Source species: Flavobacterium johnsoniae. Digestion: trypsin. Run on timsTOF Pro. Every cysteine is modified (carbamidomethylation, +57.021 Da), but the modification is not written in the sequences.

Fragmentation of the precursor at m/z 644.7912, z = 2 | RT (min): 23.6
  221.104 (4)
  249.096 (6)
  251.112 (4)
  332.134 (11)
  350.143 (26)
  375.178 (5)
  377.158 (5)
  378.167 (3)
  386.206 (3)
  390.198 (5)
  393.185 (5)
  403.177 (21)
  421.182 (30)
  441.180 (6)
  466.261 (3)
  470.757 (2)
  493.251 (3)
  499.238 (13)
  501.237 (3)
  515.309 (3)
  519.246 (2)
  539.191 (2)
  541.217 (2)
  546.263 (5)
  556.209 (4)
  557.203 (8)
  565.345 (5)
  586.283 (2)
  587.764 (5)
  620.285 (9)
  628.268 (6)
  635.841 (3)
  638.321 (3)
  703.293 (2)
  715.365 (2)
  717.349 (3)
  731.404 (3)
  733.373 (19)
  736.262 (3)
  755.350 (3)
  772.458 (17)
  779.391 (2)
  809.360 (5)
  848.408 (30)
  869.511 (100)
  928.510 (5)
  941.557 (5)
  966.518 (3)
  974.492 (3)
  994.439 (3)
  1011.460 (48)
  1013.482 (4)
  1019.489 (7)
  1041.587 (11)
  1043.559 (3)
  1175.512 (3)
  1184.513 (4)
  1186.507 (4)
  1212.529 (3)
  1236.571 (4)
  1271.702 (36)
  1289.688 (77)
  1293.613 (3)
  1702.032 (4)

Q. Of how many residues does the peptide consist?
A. Residue count: 10.

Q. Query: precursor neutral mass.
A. First m/z − 1.00728, then × 2: 1287.568 Da.

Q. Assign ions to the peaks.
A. y3 (390.198); y4 (519.246); y5 (620.285); y6 (733.373); y7 (848.408); y8 (1011.460); y9++ (587.764); b3 (441.180); b4 (556.209); y4-H2O (501.237); y6-H2O (715.365); y8-NH3 (994.439)

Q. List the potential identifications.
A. NYYDLTEDQK (confident)

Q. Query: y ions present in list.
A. y3, y4, y5, y6, y7, y8 and y9.

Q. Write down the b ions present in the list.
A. b3 and b4.